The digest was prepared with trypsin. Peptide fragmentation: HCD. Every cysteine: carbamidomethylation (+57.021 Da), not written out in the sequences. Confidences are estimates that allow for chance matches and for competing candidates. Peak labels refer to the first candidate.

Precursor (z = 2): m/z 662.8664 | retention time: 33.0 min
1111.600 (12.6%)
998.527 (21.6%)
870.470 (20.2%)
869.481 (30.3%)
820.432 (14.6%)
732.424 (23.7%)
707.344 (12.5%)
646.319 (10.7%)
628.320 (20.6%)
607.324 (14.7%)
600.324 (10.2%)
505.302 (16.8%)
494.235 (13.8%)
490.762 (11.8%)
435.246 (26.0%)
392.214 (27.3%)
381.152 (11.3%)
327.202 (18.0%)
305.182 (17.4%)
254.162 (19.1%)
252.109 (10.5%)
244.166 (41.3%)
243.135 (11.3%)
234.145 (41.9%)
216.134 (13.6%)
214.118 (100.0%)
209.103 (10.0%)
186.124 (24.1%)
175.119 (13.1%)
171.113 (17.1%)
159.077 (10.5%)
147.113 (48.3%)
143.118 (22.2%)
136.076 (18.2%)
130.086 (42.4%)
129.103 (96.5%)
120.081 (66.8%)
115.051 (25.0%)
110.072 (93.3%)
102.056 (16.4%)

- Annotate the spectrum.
  214.118	b2
129.103	y1-H2O
110.072	immonium H
147.113	y1
130.086	y1-NH3
234.145	y2
869.481	y8
392.214	y4
435.246	y8²⁺
115.051	b1
186.124	a2
732.424	y7
998.527	y9
327.202	b3
305.182	y3
505.302	y5
102.056	immonium E
820.432	b7
494.235	internal IEHN
216.134	y2-H2O
707.344	b6
490.762	y9-H2O²⁺
381.152	internal EHN
243.135	internal IE
252.109	internal HN
159.077	internal SA

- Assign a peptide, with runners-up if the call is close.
    [Carbamyl]-AVIEHNLLSASK: very strong, 99%